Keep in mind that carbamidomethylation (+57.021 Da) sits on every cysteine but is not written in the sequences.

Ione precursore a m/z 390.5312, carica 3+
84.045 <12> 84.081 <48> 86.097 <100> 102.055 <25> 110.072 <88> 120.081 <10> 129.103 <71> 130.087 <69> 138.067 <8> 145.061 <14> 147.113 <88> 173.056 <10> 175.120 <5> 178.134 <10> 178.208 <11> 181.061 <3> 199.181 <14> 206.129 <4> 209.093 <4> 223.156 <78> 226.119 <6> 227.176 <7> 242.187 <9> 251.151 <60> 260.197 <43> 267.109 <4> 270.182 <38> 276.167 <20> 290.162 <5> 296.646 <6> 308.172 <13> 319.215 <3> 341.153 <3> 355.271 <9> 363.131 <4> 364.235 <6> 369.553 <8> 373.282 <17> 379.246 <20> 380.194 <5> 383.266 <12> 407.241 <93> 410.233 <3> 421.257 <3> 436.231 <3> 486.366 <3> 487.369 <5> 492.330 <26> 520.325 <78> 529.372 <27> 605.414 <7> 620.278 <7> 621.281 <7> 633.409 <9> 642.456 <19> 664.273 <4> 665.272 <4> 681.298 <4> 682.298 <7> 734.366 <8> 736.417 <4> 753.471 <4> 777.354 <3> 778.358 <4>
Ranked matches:
#1 KKES(+79.97)EN(+0.98)IIK (medium)
#2 KKES(+79.97)ENIIK isolated at M+1 (very low)
Marked peaks under the best match: 147.113 is y1; 260.197 is y2; 373.282 is y3; 129.103 is b2(2+); 130.087 is y1-NH3; 242.187 is y2-H2O; 355.271 is y3-H2O; 664.273 is b5-H2O; 84.045 is E-H2O immonium; 84.081 is K-NH3 immonium; 86.097 is L/I immonium; 102.055 is E immonium

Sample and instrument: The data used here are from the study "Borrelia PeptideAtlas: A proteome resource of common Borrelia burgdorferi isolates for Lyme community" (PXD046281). The sample analysed here came from Borreliella burgdorferi. Proteome resource for common Borrelia burgdorferi isolates, built from total proteome, secretome and membrane proteome datasets of laboratory and infective isolates grown under different conditions. These runs cover B31 in stationary phase, surface-biotinylated membrane proteome of B31-5A4, and a high pH fractionated total proteome of B31-5A4. The sample: run type: fraction series; strain: B31-5A4; extract: total proteome, high pH reversed-phase fractionation; fraction: fraction 10.